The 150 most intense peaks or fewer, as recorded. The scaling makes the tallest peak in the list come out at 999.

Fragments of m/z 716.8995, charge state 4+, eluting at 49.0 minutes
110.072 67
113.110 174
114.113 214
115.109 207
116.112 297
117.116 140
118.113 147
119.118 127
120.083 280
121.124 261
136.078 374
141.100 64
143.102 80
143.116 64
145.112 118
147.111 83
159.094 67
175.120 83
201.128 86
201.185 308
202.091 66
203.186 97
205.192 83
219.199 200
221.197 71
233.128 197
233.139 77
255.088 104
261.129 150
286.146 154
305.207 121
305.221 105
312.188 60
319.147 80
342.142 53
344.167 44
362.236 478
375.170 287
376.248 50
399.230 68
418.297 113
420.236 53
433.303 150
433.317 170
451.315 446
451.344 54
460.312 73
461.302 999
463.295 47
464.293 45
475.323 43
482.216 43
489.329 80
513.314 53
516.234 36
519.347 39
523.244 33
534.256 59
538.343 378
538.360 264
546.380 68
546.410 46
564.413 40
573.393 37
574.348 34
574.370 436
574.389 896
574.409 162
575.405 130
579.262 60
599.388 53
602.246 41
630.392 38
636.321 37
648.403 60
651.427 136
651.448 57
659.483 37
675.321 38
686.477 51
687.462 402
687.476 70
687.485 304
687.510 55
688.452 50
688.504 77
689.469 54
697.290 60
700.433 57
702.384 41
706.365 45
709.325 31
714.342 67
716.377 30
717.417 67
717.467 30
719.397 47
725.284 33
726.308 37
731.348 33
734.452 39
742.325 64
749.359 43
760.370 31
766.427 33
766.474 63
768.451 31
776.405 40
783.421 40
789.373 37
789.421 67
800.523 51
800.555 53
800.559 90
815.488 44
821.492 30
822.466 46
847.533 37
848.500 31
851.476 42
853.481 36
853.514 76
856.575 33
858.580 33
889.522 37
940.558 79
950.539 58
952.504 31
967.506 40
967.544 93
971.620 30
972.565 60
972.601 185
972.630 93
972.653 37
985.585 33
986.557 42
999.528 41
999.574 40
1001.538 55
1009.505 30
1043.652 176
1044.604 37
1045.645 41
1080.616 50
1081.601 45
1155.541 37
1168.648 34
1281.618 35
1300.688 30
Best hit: [+304.2054]-GVIILGDAPYNFGYLNSDISK[+304.2054] - high, 99%
Precursor mass error: +3.8 ppm
Share of listed intensity explained: 38%
Bond coverage: 15 of 20
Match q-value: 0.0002
From protein: Peptidase A1 domain-containing protein (Ahy_A09g043452, A0A445BI98)
Protein positions: 209-229
Species: Arachis hypogaea
Annotation: 461.302 [b2] | 574.389 [b3] | 362.236 [b1] | 451.315 [y1] | 538.343 [y2] | 136.078 [Imm-Y] | 116.112 [tag reporter] | 114.113 [tag reporter] | 115.109 [tag reporter] | 972.601 [b7] | 1043.652 [b8] | 113.110 [tag reporter] | 433.303 [a2] | 118.113 [tag reporter] | 117.116 [tag reporter] | 651.427 [y3] | 119.118 [tag reporter] | 967.544 [y6] | 687.476 [b4] | 766.474 [y4] | 800.555 [b5] | 1080.616 [y7] | 853.481 [y5] | 1300.688 [y9]

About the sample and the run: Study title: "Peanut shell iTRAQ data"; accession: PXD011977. The material is from Arachis hypogaea. The sample: run type: fraction series; material: shell; extract: high-pH reversed-phase peptide fraction; itraq channels: mixed treatment conditions. Enzymatic digestion was performed using trypsin. The mass spectrometer was TripleTOF 5600.